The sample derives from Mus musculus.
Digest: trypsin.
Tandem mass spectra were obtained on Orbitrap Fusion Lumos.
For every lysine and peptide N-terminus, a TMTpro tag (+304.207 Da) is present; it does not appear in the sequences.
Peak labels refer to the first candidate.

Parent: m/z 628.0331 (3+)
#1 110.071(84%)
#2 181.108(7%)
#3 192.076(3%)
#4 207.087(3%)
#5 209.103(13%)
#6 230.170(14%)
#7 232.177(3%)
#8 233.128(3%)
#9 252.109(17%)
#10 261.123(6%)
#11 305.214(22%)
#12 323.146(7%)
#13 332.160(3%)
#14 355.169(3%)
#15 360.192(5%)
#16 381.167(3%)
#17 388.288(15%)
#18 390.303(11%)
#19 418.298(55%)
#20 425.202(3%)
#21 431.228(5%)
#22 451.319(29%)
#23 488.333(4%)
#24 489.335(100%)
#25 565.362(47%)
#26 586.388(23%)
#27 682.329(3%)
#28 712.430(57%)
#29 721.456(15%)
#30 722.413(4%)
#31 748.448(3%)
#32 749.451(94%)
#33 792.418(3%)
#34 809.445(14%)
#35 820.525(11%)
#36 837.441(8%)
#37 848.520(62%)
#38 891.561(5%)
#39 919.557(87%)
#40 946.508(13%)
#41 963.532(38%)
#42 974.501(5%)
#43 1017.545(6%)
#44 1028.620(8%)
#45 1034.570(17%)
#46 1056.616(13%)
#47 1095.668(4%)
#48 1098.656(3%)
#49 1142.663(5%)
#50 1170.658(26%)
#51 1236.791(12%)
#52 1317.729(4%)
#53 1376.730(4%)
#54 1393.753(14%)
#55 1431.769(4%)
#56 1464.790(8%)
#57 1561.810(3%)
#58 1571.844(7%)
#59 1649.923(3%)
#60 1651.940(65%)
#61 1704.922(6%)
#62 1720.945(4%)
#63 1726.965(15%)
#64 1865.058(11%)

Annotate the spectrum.
y1 +K 451.319; y2 +N 565.362; y3 +F 712.430; y5 +HN 963.532; y6 +A 1034.570; y9 +PYV 1393.753; y10 +A 1464.790; b1 +I 418.298; b2 +A 489.335; b3 +P 586.388; b4 +Y 749.451; b5 +V 848.520; b6 +A 919.557; b7 +H 1056.616; b8 +N 1170.658; b9 +F 1317.729; b10 +N 1431.769; y4-NH3 809.445; y5-NH3 946.508; y6-NH3 1017.545; y9-NH3 1376.730; a1 390.303; a4 721.456; a5 820.525; a6 891.561; a7 1028.620; a8 1142.663; internal AH-CO 181.108; internal AH 209.103; internal PY-CO 233.128; internal HN 252.109; internal PY 261.123; internal AHN 323.146; internal APY 332.160; internal PYV 360.192; internal APYV 431.228; internal PYVAHN 682.329; Imm-H 110.071; whole tag 305.214

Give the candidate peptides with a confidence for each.
- IAPYVAHNFNK, probability 0.99